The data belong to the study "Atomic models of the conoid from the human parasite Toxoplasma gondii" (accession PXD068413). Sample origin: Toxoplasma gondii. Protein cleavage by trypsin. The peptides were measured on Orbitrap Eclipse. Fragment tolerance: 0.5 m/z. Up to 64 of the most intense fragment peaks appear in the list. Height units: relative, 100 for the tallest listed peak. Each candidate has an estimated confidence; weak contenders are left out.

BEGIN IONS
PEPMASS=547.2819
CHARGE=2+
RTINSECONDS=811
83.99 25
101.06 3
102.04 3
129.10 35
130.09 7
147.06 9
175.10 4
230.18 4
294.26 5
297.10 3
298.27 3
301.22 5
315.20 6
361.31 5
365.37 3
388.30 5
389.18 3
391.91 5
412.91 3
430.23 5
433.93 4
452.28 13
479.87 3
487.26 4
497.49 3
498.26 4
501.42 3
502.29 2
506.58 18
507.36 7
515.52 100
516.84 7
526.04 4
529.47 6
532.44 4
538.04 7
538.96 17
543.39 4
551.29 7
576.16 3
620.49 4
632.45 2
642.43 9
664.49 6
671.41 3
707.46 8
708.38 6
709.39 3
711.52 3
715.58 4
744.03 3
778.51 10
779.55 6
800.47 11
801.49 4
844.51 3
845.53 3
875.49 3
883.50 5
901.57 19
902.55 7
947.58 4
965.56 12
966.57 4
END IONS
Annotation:
147.06 y1 +K
294.26 y2 +M[Oxidation]
452.28 y4 +SA
551.29 y5 +V
664.49 y6 +I
965.56 y9 +GED
315.20 b3 +KGE
430.23 b4 +D
543.39 b5 +I
642.43 b6 +V
800.47 b8 +SA
129.10 y1-H2O
298.27 b3-NH3
101.06 a1
801.49 b8 iso1
966.57 y9 iso1
Possible peptides: {"KGEDIVSAM[Oxidation]K": "firm, 99%"}
Modifications: oxidation on M9; Monoisotopic mass: 1092.5485 Da; Matched intensity: 27%; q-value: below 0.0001; Stretches of unproven order: G2-E3, S7-A8